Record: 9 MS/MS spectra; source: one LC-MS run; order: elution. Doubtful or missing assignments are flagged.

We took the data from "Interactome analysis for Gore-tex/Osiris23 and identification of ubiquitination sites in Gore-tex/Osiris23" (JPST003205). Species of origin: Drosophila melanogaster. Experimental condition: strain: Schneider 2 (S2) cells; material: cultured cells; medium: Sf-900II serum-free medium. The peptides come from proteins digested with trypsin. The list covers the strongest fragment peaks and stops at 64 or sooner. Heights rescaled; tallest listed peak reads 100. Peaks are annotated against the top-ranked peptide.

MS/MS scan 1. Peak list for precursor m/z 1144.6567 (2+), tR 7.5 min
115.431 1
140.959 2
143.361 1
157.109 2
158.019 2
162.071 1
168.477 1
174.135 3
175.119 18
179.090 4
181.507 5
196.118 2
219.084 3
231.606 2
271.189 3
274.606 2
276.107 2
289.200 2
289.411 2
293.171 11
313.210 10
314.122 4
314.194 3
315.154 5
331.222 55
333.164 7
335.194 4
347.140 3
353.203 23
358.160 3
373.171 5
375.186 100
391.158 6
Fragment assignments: nothing assigned
Call: unassigned

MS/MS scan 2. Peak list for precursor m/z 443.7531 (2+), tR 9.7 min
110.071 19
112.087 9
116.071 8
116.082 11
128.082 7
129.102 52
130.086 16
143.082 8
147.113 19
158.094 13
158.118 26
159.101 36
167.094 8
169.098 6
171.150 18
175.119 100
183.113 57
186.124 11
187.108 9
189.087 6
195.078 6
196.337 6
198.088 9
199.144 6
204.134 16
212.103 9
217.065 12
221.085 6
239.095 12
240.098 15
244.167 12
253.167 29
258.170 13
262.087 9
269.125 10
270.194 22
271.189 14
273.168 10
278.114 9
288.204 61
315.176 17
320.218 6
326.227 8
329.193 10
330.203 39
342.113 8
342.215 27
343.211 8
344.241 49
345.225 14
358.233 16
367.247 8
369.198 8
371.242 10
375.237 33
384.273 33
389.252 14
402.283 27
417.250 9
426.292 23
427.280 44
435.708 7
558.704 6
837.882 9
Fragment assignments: nothing assigned
Call: unassigned

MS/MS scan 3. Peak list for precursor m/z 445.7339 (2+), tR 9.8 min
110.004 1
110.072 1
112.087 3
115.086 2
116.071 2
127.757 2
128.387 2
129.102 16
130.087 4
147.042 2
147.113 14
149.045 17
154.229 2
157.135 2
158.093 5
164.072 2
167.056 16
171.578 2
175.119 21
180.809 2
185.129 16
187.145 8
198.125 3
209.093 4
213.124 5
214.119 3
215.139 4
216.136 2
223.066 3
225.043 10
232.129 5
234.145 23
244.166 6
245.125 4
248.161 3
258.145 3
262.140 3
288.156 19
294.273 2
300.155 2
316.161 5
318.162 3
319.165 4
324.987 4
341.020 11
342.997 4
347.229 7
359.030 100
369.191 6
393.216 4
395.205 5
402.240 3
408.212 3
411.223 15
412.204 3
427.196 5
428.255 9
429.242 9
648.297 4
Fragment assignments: nothing assigned
Call: unassigned

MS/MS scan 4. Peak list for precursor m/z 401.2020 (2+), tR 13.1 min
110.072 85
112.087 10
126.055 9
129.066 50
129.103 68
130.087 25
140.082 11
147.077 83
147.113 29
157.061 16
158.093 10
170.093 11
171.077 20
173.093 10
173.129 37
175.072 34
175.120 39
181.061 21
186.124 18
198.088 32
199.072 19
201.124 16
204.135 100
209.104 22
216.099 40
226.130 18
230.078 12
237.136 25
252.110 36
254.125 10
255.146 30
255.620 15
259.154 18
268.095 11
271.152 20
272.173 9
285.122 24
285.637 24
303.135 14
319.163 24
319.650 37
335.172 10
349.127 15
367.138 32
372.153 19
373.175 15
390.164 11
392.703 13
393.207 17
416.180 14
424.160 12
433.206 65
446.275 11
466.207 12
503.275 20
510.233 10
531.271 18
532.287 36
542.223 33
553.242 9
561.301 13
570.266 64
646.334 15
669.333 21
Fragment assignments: nothing assigned
Call: unassigned

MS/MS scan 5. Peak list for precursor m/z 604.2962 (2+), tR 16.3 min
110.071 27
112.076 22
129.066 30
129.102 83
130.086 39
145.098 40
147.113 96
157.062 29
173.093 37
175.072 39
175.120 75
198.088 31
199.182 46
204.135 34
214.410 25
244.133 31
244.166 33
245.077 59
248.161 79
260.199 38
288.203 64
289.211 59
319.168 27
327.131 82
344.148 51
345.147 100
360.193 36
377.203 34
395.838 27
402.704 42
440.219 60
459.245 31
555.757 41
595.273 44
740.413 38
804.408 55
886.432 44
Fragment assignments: nothing assigned
Call: no reliable match

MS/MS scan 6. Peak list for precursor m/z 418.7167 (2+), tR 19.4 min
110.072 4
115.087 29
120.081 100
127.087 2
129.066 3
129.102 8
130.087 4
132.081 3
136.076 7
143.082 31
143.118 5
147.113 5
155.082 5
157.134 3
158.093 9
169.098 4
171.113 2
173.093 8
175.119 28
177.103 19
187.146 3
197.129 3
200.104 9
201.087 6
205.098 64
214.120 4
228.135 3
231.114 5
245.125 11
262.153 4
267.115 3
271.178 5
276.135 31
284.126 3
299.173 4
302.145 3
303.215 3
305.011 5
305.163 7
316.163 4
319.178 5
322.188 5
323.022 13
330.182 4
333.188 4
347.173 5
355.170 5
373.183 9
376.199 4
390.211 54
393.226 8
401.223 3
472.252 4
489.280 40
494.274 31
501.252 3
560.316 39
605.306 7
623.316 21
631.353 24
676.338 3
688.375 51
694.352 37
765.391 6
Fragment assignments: imm(F) at 120.08, y6 at 694.35, y4 at 494.27, b2 at 143.08, a2 at 115.09, y1 at 175.12, y5 at 623.32, y1-NH3 at 158.09, y3 at 393.23, y2-NH3 at 305.16, y5-H2O at 605.31, y7 at 765.39, y2 at 322.19, b3 at 214.12, y3-NH3 at 376.20, y6-H2O at 676.34
Call: AAAETAFR
Conf.: very strong
Other possibilities: none in contention
Calculated mass: 835.4188 Da
Precursor error: +0.0 ppm
Organism: Drosophila melanogaster
Residues the ladder does not order: none
Probable co-eluting peptide: FGAAVGASR (2+, m/z 418.22): b2 at 205.10, y2 at 262.15, b3 at 276.14, y3 at 333.19, b4 at 347.17, y4 at 390.21, y5 at 489.28, y6 at 560.32, y7 at 631.35, y8 at 688.38

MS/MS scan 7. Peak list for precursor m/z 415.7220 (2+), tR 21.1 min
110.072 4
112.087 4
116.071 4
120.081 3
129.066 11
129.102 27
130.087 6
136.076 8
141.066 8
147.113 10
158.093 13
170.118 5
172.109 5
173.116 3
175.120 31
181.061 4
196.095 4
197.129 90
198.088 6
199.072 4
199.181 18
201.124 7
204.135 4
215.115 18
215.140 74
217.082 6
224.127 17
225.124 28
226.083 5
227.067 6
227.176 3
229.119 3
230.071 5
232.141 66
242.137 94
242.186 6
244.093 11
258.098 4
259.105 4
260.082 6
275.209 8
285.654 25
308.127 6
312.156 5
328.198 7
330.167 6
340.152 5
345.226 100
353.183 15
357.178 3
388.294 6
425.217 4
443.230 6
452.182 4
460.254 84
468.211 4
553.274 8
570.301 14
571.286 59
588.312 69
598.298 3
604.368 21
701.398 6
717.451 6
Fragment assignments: y3 at 345.23, y4 at 460.25, a2 at 215.14, y5 at 588.31, y2 at 232.14, y5-NH3 at 571.29, y1 at 175.12, b2-H2O at 225.12, y5-H2O(2+) at 285.65, y2-NH3 at 215.12, b3-H2O at 353.18, y5-H2O at 570.30, y1-NH3 at 158.09, QD internal at 244.09, DL-CO internal at 201.12, y3-NH3 at 328.20, y4-NH3 at 443.23, y6 at 701.40, b4-H2O at 468.21, imm(R-NH3) at 112.09, LQD internal at 357.18, DL internal at 229.12
Call: ELQDLGR
Conf.: very strong
Other possibilities: none in contention
Calculated mass: 829.4294 Da
Precursor error: +0.1 ppm
Organism: Drosophila melanogaster
Residues the ladder does not order: none

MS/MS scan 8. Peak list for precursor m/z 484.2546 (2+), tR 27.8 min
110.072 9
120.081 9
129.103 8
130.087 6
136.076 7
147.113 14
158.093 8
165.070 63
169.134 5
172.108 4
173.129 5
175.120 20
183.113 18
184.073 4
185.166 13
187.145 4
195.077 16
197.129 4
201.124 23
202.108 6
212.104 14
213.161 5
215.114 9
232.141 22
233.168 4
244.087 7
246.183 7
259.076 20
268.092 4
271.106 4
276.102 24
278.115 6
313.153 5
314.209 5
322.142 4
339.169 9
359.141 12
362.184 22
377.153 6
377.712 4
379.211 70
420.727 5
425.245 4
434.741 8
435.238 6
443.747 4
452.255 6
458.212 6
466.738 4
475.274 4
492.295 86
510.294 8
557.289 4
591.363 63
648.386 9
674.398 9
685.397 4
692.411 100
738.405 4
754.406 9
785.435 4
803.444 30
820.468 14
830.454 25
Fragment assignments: y5 at 692.41, y6-NH3 at 803.44, b2 at 276.10, y1 at 175.12, b2-NH3 at 259.08, y6 at 820.47, b2-CH4SO at 212.10, imm(F) at 120.08, y5-H2O at 674.40, y1-NH3 at 158.09, prec-CH4SO(2+) at 452.26
Call: M[Oxidation]QIKEFR
Conf.: weak
Other possibilities: none in contention

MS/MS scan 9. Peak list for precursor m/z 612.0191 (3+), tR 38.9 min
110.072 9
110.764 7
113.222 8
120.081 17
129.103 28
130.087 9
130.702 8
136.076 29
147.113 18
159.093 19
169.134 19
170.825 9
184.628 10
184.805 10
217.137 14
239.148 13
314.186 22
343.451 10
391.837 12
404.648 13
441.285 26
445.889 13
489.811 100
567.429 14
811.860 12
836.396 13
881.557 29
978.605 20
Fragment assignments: nothing assigned
Call: no peptide assigned